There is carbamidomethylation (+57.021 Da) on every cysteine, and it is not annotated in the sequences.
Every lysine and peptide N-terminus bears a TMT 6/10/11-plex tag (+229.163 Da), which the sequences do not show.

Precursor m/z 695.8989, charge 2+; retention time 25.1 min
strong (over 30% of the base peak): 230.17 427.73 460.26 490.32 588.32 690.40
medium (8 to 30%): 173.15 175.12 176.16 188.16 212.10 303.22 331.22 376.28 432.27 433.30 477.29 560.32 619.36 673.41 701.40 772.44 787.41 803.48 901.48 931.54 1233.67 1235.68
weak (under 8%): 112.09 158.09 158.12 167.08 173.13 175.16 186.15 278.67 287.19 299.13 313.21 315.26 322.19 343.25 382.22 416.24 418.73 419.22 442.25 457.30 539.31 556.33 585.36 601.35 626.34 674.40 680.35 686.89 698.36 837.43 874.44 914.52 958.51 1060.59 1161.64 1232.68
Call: TEQIAEGGK, probability 99%
Matched intensity: 64%
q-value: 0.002
Peptide ends: one end was not made by the enzyme
Residues the ladder does not order: none
Matched peaks: y1 (376.28); y2 (433.30); y3 (490.32); y4 (619.36); y5 (690.40); y6 (803.48); y7 (931.54); y8 (1060.59); b1 (331.22); b2 (460.26); b3 (588.32); b4 (701.40); b5 (772.44); b6 (901.48); b7 (958.51); y4-H2O (601.35); y7-NH3 (914.52); b2-H2O (442.25); a1 (303.22); a2 (432.27); a3 (560.32); a4 (673.41); parent-H2O²⁺ (686.89); whole tag (230.17)

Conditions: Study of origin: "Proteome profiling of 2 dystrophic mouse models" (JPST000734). The sample was obtained from Mus musculus. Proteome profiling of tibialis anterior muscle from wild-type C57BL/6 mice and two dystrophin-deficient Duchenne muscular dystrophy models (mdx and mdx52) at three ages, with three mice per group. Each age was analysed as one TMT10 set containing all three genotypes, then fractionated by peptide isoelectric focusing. Sample conditions: strain: C57BL/6 background; material: tibialis anterior muscle; health: mixed: healthy and Duchenne muscular dystrophy models; time: 80 weeks of age; multiplexed genotypes: wild type, mdx, mdx52 (3 mice each); fraction: IEF fraction 48. The enzyme used for digestion was trypsin. Acquisition: HCD on Q Exactive.